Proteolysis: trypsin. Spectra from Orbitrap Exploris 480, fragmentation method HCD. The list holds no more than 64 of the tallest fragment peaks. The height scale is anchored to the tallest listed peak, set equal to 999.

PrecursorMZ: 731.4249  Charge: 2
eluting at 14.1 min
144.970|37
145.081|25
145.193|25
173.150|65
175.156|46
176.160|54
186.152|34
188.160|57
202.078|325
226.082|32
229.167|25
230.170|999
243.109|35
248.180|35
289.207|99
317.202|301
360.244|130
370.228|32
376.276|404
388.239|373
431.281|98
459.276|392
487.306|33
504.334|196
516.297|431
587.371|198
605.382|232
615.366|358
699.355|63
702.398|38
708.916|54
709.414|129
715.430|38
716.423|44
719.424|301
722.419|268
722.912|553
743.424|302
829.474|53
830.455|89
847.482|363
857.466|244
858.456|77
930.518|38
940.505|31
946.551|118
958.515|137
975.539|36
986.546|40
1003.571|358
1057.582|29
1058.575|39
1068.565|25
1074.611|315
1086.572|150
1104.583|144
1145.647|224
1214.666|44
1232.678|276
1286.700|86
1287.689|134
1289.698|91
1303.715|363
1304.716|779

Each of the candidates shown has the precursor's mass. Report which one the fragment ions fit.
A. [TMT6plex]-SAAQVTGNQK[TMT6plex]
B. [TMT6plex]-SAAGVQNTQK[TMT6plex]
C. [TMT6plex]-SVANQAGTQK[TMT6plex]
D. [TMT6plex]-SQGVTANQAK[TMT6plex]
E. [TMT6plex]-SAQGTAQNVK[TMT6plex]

Which one? B, [TMT6plex]-SAAGVQNTQK[TMT6plex].

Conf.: secure, 99%
Ion assignments: 376.276 -> y1 | 504.334 -> y2 | 605.382 -> y3 | 719.424 -> y4 | 847.482 -> y5 | 946.551 -> y6 | 1003.571 -> y7 | 1074.611 -> y8 | 1145.647 -> y9 | 317.202 -> b1 | 388.239 -> b2 | 459.276 -> b3 | 516.297 -> b4 | 615.366 -> b5 | 743.424 -> b6 | 857.466 -> b7 | 958.515 -> b8 | 1086.572 -> b9 | 487.306 -> y2-NH3 | 587.371 -> y3-H2O | 702.398 -> y4-NH3 | 829.474 -> y5-H2O | 830.455 -> y5-NH3 | 986.546 -> y7-NH3 | 1057.582 -> y8-NH3 | 370.228 -> b2-H2O | 940.505 -> b8-H2O | 1068.565 -> b9-H2O | 289.207 -> a1 | 360.244 -> a2 | 431.281 -> a3 | 715.430 -> a6 | 930.518 -> a8 | 1058.575 -> a9 | 722.419 -> precursor-H2O^2+ | 722.912 -> precursor-NH3^2+ | 243.109 -> internal QN | 230.170 -> cleaved tag